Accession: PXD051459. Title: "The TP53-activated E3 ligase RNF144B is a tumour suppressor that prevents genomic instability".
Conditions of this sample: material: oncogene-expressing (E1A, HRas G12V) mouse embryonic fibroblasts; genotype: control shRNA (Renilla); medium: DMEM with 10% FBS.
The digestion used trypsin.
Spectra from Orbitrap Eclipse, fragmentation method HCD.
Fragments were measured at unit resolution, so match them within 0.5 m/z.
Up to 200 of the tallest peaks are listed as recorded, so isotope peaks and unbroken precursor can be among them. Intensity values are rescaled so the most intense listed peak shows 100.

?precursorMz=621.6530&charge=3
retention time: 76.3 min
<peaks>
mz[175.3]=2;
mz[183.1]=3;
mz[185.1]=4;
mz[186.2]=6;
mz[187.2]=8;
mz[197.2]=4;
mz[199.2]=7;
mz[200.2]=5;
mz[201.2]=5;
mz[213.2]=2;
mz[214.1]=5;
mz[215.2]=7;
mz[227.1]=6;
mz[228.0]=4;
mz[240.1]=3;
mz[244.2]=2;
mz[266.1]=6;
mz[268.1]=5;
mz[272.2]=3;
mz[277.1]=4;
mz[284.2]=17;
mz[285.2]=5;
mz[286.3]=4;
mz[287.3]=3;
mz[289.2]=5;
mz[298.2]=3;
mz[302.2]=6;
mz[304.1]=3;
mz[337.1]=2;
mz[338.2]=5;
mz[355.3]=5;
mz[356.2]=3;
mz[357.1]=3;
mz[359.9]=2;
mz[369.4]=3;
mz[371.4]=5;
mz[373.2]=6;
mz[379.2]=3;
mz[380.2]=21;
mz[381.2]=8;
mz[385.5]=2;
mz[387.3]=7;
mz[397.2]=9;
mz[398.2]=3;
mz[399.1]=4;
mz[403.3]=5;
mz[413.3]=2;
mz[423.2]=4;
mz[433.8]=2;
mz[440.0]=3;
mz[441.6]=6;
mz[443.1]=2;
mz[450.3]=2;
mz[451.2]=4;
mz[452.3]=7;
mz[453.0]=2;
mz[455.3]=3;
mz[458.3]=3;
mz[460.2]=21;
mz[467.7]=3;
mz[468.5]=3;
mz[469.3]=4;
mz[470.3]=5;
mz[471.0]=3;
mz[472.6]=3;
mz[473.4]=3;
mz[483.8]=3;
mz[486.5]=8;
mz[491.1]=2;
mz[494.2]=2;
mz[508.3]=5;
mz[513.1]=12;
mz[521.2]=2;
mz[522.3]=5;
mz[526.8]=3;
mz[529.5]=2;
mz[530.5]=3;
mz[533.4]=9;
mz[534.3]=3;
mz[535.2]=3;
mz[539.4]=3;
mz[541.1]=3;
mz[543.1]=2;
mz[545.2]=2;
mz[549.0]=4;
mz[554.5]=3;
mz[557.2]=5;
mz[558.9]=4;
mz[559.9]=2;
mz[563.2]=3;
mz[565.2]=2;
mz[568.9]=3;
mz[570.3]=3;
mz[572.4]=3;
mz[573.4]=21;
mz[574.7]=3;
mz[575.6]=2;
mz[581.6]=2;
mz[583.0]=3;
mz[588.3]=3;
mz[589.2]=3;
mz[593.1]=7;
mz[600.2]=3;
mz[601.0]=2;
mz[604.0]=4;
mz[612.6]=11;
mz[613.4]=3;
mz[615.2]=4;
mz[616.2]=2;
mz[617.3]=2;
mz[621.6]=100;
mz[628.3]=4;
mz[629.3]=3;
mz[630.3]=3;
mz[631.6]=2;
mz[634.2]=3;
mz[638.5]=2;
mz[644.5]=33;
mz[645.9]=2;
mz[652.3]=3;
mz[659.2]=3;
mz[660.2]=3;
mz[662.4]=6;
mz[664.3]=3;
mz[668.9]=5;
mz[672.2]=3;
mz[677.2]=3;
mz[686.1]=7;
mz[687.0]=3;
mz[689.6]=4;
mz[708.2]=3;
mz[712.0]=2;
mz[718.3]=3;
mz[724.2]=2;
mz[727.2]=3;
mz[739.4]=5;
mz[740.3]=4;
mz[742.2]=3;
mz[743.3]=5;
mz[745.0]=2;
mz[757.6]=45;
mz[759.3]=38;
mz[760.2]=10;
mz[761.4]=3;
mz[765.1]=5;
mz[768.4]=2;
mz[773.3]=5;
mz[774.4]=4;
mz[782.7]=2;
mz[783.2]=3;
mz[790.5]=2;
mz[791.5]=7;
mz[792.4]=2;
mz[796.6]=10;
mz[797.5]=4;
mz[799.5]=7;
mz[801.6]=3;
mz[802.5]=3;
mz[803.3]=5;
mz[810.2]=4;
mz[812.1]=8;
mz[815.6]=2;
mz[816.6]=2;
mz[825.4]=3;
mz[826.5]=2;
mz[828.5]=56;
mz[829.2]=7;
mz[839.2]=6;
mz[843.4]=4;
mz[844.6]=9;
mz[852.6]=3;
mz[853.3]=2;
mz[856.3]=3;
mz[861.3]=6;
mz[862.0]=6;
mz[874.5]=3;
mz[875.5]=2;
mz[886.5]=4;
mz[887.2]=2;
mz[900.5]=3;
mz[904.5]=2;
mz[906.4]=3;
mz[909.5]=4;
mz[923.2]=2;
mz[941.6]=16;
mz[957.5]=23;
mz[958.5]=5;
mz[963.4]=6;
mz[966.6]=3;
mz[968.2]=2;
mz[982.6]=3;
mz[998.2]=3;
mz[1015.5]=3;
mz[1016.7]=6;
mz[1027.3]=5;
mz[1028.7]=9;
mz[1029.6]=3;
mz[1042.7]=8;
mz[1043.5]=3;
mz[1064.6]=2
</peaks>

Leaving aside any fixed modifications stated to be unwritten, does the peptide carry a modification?
No.

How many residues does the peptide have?
It contains 17 residues.

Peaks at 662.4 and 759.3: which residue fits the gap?
The interval measures 96.9 and matches proline (P), residue mass 97.1.

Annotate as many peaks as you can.
289.2 [y3 +GGR], 533.4 [y5 +ML], 662.4 [y6 +E], 759.3 [y7 +P], 380.2 [y7^2+], 963.4 [y9 +GF], 1064.6 [y10 +T], 186.2 [b3^2+ +VRD], 470.3 [b4 +V], 557.2 [b5 +S], 799.5 [b7 +EL], 900.5 [b8 +T], 957.5 [b9 +G], 215.2 [y2-NH3], 452.3 [b4-H2O], 534.3 [y5 iso1], 760.2 [y7 iso1], 958.5 [b9 iso1]

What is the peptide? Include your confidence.
  VRDVSELTGFPEMLGGR | 0.99